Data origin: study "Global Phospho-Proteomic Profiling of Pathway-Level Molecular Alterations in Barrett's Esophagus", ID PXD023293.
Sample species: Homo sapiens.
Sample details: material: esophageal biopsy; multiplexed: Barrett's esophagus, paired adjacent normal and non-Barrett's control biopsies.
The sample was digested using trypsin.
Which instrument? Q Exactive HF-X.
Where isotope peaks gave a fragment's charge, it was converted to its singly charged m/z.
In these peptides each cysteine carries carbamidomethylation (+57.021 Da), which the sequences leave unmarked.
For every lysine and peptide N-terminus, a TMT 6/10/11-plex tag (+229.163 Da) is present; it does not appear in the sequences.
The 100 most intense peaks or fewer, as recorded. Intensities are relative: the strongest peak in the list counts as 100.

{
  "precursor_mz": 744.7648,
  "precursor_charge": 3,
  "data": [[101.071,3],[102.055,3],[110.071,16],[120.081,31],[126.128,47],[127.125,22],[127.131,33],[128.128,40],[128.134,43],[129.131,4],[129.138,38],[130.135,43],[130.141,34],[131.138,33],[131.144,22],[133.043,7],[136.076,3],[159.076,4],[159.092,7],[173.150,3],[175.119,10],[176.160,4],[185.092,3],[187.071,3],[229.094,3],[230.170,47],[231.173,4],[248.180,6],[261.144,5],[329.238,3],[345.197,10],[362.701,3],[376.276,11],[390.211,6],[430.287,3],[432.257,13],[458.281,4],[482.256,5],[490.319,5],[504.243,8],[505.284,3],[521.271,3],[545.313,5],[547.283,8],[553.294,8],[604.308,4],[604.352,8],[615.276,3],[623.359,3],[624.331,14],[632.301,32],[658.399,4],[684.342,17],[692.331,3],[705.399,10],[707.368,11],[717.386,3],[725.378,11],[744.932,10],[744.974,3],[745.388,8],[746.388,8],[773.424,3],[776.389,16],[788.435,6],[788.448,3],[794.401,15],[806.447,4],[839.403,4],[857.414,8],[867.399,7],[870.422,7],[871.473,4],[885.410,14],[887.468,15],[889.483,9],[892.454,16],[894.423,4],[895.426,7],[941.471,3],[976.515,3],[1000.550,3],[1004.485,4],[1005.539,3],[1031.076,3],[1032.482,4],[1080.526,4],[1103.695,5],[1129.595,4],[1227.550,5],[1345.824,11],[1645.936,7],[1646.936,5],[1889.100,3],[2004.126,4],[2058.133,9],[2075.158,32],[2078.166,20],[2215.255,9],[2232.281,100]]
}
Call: DLSLNDLEQQKNK
Confidence: 0.90
Could also be: none
PTMs: only the fixed ones
Formula: C88[13C]12H169N22[15N]3O31
Calculated monoisotopic mass: 2231.2730 Da
Error: -0.2 ppm
Share of listed intensity explained: 52%
Backbone bonds with an ion: 9 of 12
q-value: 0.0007
Observed mass: 2231.273 Da
Stretches of unproven order: N5-D6, Q9-K11
What each peak is: 101.071 -> imm. Q, 102.055 -> imm. E, 126.128 -> tag reporter, 127.125 -> tag reporter, 127.131 -> tag reporter, 128.128 -> tag reporter, 128.134 -> tag reporter, 129.131 -> tag reporter, 129.138 -> tag reporter, 130.135 -> tag reporter, 130.141 -> tag reporter, 131.138 -> tag reporter, 131.144 -> tag reporter, 230.170 -> tag ion, 231.173 -> tag ion iso1, 345.197 -> b1, 376.276 -> y1, 430.287 -> a2, 458.281 -> b2, 490.319 -> y2, 545.313 -> b3, 658.399 -> b4, 887.468 -> b6, 1000.550 -> b7, 1103.695 -> y5, 1129.595 -> b8, 1345.824 -> y7, 2232.281 -> prec